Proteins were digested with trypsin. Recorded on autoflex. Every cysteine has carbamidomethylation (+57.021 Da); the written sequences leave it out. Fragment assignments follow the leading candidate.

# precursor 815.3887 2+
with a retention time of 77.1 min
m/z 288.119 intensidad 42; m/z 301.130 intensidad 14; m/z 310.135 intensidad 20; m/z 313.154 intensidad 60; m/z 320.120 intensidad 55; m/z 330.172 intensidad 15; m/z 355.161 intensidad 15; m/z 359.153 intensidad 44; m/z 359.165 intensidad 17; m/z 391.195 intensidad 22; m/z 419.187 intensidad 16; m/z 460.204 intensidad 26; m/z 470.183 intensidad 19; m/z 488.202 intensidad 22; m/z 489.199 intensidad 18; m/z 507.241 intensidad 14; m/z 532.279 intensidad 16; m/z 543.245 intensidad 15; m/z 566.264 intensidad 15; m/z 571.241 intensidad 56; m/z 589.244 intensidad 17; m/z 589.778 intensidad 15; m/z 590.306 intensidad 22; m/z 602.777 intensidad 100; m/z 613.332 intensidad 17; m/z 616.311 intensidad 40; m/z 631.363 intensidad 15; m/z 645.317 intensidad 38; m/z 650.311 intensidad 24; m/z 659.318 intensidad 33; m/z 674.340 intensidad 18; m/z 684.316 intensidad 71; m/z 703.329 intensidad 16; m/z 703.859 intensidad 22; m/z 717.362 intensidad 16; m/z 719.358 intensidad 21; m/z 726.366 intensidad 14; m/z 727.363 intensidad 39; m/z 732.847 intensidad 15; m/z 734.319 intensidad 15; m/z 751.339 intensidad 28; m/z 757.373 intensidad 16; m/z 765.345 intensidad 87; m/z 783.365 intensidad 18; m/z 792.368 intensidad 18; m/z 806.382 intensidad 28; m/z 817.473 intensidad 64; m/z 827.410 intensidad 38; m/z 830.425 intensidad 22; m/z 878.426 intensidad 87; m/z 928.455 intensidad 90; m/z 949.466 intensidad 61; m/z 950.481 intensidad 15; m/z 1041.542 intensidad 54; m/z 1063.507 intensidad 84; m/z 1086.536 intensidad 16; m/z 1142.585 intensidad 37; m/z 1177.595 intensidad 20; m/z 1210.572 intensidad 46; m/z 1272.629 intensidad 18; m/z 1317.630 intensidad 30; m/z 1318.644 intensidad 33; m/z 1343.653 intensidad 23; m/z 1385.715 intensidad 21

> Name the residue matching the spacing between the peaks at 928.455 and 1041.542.
Gap: 113.087 | Match: leucine or isoleucine (L/I) | Residue mass: 113.084

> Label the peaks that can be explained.
y2 +FF = 313.154 | y5 +HYL = 726.366 | y6 +T = 827.410 | y7 +T = 928.455 | y8 +I = 1041.542 | y9 +T = 1142.585 | b3 +TGE = 288.119 | b4 +A = 359.153 | b5 +E = 488.202 | b6 +T = 589.244 | b11++ = 602.777 | b12 +L = 1317.630 | b12++ = 659.318 | b13++ +F = 732.847 | b5-H2O = 470.183 | b6-H2O = 571.241 | b7-H2O = 684.316 | b12-H2O++ = 650.311 | a5 = 460.204 | p-H2O++ = 806.382 | internal-HY = 301.130 | b12 isotope = 1318.644

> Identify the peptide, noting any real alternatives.
TGEAETITTHYLFF [near certain]

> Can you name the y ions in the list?
y2, y5, y6, y7, y8 and y9.

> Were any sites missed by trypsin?
Zero.

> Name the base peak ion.
m/z 602.777 is b11++: the first 11 residues (TGEAETITTHY), charge 2+.

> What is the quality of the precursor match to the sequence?
Theoretical m/z = 815.3934, thus error = -5.8 ppm.